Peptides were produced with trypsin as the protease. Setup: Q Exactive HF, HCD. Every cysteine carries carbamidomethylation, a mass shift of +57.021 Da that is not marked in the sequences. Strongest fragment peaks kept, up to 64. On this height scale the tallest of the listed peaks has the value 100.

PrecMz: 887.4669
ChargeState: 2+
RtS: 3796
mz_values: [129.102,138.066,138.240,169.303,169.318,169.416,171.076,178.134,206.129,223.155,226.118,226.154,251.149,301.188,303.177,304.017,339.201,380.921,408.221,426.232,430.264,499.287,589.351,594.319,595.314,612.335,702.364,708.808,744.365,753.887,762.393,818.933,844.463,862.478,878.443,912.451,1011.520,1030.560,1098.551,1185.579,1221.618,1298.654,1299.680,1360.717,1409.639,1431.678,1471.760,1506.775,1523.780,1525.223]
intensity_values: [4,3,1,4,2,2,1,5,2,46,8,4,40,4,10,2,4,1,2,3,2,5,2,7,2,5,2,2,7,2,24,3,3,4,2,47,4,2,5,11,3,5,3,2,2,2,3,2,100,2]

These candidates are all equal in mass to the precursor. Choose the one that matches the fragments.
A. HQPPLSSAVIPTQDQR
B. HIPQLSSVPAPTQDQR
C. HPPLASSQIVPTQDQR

HIPQLSSVPAPTQDQR, choice B.

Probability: 99%
Identified fragments:
223.155  a2
226.118  internal PQ
251.149  b2
303.177  y2
339.201  internal IPQ
426.232  internal PQLS
589.351  b5
612.335  internal PQLSSV
744.365  y6
753.887  y14-NH3++
762.393  y14++
818.933  y15++
844.463  b8-H2O
862.478  b8
912.451  y8
1011.520  y9
1030.560  b10
1098.551  y10
1185.579  y11
1298.654  y12
1471.760  b14
1523.780  y14